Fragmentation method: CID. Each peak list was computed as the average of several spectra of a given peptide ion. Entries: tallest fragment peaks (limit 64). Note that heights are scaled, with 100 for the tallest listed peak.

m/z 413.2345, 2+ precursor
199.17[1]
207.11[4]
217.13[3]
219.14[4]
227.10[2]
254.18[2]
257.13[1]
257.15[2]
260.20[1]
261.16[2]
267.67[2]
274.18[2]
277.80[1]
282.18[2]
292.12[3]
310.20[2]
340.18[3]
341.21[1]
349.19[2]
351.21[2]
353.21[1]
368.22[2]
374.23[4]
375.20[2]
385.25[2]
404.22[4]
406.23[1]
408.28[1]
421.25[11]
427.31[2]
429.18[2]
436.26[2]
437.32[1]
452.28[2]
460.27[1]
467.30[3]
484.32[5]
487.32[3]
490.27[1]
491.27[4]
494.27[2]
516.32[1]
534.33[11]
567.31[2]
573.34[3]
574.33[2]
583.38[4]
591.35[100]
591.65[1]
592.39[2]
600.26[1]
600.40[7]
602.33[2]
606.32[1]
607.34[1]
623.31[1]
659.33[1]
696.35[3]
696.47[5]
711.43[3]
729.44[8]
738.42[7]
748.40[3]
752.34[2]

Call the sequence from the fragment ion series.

With m/z 413.2345 and charge 2+, the precursor has a neutral mass of 824.454 Da.

y ladder, read from the C-terminal end, beginning with water plus a proton (19.018):
y2 274.18: +255.16 = a gap, perhaps R + V
y3 421.25: +147.07 = F
y4 534.33: +113.08 = L/I
y5 591.35: +57.02 = G
y6 738.42: +147.07 = F
Between the last y ion and the whole peptide (MH+): 87.04 = S

Together the steps give SFGLF[gap 255.16], with each open stretch written as its mass. Mass does not tell L from I, so L stands for either.

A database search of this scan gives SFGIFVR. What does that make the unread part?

The gap of 255.16 is VR, calculated 255.170.
Its calculated mass is 824.454 Da, and the precursor gives 824.454.

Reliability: near certain
Peak assignments: 207.11 a2, 257.15 y2-NH3, 261.16 int IF, 267.67 y4 2+, 274.18 y2, 292.12 b3, 404.22 p-H2O 2+, 421.25 y3, 516.32 y4-H2O, 534.33 y4, 574.33 y5-NH3, 591.35 y5, 738.42 y6